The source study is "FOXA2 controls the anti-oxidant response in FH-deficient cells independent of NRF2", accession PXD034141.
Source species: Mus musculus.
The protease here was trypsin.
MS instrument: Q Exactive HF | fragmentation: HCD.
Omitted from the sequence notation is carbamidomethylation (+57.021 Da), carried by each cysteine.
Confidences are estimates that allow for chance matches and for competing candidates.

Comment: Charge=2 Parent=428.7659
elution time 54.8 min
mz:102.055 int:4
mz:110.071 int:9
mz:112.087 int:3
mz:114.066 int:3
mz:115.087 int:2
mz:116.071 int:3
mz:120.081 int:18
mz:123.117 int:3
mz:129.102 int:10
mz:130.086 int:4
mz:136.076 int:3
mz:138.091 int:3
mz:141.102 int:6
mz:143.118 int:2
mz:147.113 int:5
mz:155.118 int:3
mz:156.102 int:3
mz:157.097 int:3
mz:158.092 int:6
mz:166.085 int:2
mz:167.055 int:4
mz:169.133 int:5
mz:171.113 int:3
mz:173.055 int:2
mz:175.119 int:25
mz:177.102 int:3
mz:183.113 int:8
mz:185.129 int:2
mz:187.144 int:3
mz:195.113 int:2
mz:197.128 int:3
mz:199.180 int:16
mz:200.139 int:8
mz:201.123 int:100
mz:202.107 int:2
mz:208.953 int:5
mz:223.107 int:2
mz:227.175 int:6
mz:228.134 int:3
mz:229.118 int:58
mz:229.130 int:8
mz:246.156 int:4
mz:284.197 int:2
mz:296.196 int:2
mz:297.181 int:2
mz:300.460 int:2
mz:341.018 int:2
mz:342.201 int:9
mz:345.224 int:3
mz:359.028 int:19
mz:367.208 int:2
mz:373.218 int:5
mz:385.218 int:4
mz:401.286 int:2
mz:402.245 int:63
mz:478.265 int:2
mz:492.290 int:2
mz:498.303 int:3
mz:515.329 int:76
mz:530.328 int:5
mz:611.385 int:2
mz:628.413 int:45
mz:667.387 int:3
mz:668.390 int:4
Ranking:
#1 DLLLGVAR - 0.99
Mods: none
Calculated monoisotopic mass: 855.5178 Da
Precursor error: -0.6 ppm
Bonds covered: 6 of 7
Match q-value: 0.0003
Source protein: Centrosomal protein of 120 kDa (Cep120, Q7TSG1)
Taxon: Mus musculus
Observed mass: 855.517 Da
Residues the ladder does not order: D1-L2
Annotation:
112.087 immonium R-NH3
129.102 int(GV-CO)
143.118 int(LG-CO)
157.097 int(GV)
158.092 y1-NH3
171.113 int(LG)
175.119 y1
199.180 int(LL-CO)
201.123 a2
227.175 int(LL)
228.134 int(GVA)
229.118 b2
229.130 y2-NH3
246.156 y2
284.197 int(LLG)
342.201 b3
345.224 y3
385.218 y4-NH3
402.245 y4
498.303 y5-NH3
515.329 y5
628.413 y6